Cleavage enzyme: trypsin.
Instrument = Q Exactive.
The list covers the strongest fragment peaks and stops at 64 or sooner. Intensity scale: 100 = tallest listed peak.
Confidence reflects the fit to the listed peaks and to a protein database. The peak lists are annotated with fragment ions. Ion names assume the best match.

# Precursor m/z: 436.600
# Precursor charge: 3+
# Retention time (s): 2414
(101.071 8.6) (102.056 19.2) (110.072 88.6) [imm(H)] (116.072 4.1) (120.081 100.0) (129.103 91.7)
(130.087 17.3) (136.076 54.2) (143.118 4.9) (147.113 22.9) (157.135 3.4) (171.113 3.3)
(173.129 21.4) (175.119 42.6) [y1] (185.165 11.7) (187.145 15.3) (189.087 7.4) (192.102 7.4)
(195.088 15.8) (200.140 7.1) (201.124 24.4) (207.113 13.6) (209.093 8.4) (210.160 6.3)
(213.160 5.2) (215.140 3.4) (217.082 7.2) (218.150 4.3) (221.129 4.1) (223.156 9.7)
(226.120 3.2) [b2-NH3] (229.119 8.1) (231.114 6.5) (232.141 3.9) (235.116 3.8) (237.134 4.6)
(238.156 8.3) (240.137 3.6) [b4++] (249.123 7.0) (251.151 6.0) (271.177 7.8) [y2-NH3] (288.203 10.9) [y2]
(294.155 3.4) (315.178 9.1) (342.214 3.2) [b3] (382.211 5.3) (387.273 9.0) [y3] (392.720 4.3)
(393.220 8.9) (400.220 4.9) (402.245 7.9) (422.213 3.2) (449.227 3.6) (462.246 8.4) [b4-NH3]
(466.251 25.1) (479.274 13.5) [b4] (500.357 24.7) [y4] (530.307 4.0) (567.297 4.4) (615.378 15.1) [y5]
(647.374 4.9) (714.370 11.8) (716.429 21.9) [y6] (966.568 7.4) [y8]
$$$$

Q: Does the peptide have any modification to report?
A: No modification to report.

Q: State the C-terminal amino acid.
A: Arginine, R.

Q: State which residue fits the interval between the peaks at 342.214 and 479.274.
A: The difference is 137.060, which corresponds to histidine (H), residue mass 137.059.

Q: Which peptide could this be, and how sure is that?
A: NKVHITDLVLR [0.99]

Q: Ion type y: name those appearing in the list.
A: y1, y2, y3, y4, y5, y6 and y8.

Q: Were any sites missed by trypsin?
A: The missed-cleavage count is 1, with no cut after K2.

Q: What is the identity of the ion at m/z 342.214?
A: Peak at m/z 342.214, assigned b3: the first 3 residues (NKV), charge 1+.

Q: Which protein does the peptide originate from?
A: Oxaloacetate decarboxylase alpha chain (oadA, A0A0B7GW12, Treponema phagedenis), residues 2 to 12.